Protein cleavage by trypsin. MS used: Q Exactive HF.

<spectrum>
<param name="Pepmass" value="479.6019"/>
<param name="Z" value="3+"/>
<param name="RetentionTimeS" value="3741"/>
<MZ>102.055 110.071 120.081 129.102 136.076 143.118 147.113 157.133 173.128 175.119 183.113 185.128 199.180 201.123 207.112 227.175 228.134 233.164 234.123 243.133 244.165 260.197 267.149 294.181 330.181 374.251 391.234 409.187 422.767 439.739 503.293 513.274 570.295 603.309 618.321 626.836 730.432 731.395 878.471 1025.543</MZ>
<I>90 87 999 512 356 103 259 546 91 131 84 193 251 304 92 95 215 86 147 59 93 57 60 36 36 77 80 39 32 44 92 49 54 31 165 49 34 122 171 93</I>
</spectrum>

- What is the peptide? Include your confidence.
    ALINFFLDEARK 99%

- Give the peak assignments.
  102.055 [imm E]; 120.081 [imm F]; 129.102 [y1-H2O+]; 147.113 [y1+]; 157.133 [a2+]; 185.128 [b2+]; 199.180 [int. LI-CO]; 227.175 [int. LI]; 228.134 [int. IN]; 374.251 [y3+]; 409.187 [int. NFF]; 439.739 [y7++]; 503.293 [y4+]; 513.274 [y8++]; 570.295 [y9++]; 618.321 [y5+]; 626.836 [y10++]; 878.471 [y7+]; 1025.543 [y8+]

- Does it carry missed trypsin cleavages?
  1 missed, following R11.